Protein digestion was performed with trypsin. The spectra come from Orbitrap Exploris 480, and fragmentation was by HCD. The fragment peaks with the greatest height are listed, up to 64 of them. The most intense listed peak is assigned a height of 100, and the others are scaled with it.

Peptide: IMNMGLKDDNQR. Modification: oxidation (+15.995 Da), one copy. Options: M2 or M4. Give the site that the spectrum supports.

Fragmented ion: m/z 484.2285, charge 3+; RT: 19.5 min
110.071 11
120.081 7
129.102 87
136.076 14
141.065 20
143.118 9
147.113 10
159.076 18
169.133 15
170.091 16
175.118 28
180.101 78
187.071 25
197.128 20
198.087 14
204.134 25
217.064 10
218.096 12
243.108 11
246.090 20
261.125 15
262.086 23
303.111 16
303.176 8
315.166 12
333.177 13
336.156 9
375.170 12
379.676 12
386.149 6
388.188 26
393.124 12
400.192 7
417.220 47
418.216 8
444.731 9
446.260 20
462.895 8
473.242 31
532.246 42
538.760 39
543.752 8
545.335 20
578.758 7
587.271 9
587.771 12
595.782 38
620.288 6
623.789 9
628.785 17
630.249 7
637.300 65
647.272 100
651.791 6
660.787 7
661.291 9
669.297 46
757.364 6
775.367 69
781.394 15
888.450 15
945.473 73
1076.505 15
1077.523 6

There is a fit between y9^2 at 538.760, y10^2 at 595.782 and y9 at 1076.505 and M2, and none between y9^2 at 538.760, y10^2 at 595.782 and y9 at 1076.505 and M4. The modified site is M2, giving IM(+15.99)NMGLKDDNQR.

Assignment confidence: 0.99
Explained peaks:
175.118 y1
197.128 b2-CH4SO
218.096 int. NM-CO
243.108 int. NQ
246.090 int. NM
261.125 b2
262.086 int. M(+15.99)N
303.111 int. NMG
303.176 y2
375.170 b3
379.676 y6-NH3^2
388.188 y6^2
393.124 int. M(+15.99)NM
400.192 y3-NH3
417.220 y3
444.731 y7^2
462.895 parent-CH4SO^3
473.242 y8^2
532.246 y4
538.760 y9^2
587.271 y10-NH3^2
587.771 y10-NH3^2+i
595.782 y10^2
630.249 y5-NH3
637.300 y11-CH4SO^2
647.272 y5
660.787 y11-NH3^2
661.291 y11-NH3^2+i
669.297 y11^2
757.364 y6-H2O
775.367 y6
888.450 y7
945.473 y8
1076.505 y9